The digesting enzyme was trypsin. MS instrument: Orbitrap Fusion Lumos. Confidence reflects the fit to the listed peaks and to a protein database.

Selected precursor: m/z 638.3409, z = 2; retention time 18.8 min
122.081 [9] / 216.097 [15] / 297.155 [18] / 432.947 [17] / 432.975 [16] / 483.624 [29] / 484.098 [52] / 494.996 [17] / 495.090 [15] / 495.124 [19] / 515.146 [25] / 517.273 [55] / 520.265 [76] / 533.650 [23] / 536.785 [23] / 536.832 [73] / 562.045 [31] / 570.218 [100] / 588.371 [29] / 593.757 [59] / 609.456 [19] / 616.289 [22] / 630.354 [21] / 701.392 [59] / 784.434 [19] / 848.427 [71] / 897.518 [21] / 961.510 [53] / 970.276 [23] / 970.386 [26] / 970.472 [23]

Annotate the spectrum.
{"b3-H2O+": 297.155, "y4+": 517.273, "y5+": 630.354, "y6+": 701.392, "y7-CH4SO+": 784.434, "y7+": 848.427, "y8-CH4SO+": 897.518, "y8+": 961.510}

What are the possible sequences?
VSQLM[Oxidation]ALNQQK [high, 99%]

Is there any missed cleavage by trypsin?
None.